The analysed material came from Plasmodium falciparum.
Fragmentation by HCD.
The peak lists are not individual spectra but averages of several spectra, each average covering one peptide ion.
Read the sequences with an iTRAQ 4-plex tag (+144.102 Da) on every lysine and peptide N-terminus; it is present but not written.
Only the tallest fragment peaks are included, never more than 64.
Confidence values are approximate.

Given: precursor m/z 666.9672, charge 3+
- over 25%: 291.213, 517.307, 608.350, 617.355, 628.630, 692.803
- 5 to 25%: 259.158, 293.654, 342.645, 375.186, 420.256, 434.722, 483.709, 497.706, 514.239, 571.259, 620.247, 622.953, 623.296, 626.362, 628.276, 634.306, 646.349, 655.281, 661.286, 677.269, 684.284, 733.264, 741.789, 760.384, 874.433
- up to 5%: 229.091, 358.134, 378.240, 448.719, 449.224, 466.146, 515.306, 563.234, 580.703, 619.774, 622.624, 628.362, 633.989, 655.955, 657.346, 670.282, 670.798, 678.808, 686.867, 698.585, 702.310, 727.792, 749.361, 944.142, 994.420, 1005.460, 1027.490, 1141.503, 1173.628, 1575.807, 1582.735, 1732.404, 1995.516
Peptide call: S[+79.9663]RESYFMNNEPEK
Estimated confidence: confident
Calculated monoisotopic mass: 1997.8798 Da
Intensity explained: 62%
Cleavages seen: 8 of 12
Order not fixed by the main ion series: S1-S4, Y5-F6
Matched peaks: [(229.091, "int NN"), (259.158, "y3²⁺"), (291.213, "y1"), (293.654, "b4-H3PO4²⁺"), (342.645, "b4²⁺"), (358.134, "int NNE"), (375.186, "b5-H3PO4²⁺"), (420.256, "y2"), (448.719, "b6-H3PO4²⁺"), (449.224, "b6-H3PO4²⁺ isotope"), (497.706, "b6²⁺"), (514.239, "b7-H3PO4²⁺"), (517.307, "y3"), (563.234, "b7²⁺"), (571.259, "b8-H3PO4²⁺"), (620.247, "b8²⁺"), (628.276, "b9-H3PO4²⁺"), (634.306, "parent-H3PO4³⁺"), (646.349, "y4"), (661.286, "parent-NH3³⁺"), (677.269, "b9²⁺"), (684.284, "b4"), (692.803, "b10-H3PO4²⁺"), (733.264, "b10-NH3²⁺"), (741.789, "b10²⁺"), (749.361, "b5-H3PO4"), (760.384, "y5"), (874.433, "y6"), (994.420, "b6"), (1005.460, "y7"), (1027.490, "b7-H3PO4"), (1141.503, "b8-H3PO4")]